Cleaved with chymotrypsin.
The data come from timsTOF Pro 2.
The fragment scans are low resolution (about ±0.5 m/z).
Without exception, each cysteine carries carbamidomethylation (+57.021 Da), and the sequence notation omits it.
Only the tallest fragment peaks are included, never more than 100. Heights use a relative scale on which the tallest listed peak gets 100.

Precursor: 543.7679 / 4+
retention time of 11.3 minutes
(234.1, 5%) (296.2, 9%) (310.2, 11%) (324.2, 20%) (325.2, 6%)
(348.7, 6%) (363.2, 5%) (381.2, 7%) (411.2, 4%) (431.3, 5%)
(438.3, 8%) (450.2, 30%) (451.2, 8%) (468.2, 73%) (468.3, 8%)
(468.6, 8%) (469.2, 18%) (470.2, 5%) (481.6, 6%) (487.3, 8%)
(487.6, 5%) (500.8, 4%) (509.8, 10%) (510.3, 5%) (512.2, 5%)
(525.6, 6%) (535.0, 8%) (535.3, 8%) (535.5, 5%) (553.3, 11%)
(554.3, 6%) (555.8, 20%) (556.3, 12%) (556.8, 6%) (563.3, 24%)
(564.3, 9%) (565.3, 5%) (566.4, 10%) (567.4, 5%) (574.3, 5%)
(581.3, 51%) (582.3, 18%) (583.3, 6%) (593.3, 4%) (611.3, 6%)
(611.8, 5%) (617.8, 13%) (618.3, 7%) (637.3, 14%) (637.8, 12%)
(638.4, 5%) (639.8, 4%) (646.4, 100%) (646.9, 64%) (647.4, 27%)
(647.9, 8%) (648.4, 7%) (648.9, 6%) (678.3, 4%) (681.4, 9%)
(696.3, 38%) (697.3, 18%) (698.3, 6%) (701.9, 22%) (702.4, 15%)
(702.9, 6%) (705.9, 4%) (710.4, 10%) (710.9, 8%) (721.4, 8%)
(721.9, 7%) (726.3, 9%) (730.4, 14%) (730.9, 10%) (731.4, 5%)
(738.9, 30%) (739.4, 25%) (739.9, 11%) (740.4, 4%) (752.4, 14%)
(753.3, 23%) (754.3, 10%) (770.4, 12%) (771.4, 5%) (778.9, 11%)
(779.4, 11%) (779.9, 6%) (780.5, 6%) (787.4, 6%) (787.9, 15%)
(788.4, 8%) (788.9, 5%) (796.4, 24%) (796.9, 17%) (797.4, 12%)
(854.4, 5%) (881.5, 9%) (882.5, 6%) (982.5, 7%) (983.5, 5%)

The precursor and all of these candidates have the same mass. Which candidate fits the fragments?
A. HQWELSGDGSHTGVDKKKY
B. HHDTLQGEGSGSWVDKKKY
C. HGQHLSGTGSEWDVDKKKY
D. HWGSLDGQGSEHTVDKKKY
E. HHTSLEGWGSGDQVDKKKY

D, that is, HWGSLDGQGSEHTVDKKKY. Matched b and y ions: 13 for A, 8 for B, 9 for C, 23 for D and 9 for E.

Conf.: almost certain
Peak labels: {"a2": 296.2, "y2": 310.2, "b2": 324.2, "b3-H2O": 363.2, "b3": 381.2, "y3": 438.3, "b4-H2O": 450.2, "b4-H2O 13C": 451.2, "b4": 468.2, "y8++": 509.8, "a5": 553.3, "b5-H2O": 563.3, "b5-H2O 13C": 564.3, "y4": 566.4, "y9++": 574.3, "b5": 581.3, "b5 13C": 582.3, "y10++": 617.8, "b12-H2O++ or y11-H2O++": 637.3, "y11++ or b12++": 646.4, "b6-H2O": 678.3, "y5": 681.4, "b6": 696.3, "b6 13C": 697.3, "y12++": 710.4, "y13++": 738.9, "b7": 753.3, "b7 13C": 754.3, "y14++": 796.4, "y7": 881.5, "y7 13C": 882.5}